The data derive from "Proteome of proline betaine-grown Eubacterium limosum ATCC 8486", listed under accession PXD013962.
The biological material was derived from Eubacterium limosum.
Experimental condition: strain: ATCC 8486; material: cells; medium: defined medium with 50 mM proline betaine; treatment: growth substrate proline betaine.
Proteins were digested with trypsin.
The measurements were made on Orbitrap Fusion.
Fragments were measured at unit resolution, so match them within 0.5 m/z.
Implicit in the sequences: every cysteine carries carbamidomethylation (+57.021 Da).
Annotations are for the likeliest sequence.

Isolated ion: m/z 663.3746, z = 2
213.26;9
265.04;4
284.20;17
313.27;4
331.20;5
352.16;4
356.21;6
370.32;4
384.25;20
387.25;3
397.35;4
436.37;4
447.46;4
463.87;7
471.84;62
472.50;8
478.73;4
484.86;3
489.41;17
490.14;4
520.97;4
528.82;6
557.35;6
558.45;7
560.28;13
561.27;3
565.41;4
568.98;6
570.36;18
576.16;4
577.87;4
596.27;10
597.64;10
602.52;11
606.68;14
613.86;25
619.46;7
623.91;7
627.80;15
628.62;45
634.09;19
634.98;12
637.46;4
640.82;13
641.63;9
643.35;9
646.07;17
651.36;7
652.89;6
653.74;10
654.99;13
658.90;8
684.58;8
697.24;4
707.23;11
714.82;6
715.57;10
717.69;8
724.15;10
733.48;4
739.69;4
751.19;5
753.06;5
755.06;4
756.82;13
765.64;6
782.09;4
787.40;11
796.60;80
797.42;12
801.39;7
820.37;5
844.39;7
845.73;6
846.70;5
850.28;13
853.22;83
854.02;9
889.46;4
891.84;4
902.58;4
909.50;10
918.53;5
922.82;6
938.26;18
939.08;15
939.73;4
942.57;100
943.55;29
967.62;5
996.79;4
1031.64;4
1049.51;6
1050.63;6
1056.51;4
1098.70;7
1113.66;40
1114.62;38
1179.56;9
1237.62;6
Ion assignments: 331.20: y3, 489.41: y5, 602.52: y6, 717.69: y7, 942.57: y9, 471.84: y9²⁺, 1056.51: y10, 1113.66: y11, 613.86: y12²⁺, 213.26: b2, 384.25: b4, 1179.56: b12, 313.27: y3-H2O, 707.23: b7-NH3, 820.37: b8-NH3, 1049.51: b11-NH3, 356.21: a4, 943.55: y9 iso1
Proposed peptides:
1) VIGNPQDLSAAIK (0.99)
PTMs: none | Molecular formula: C58H100N16O19 | Theoretical neutral mass: 1324.7351 Da | Mass error: -0.3 ppm | Share of listed intensity explained: 31% | Cleavages seen: 9 of 12 | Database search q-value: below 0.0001 | Observed mass: 1324.735 Da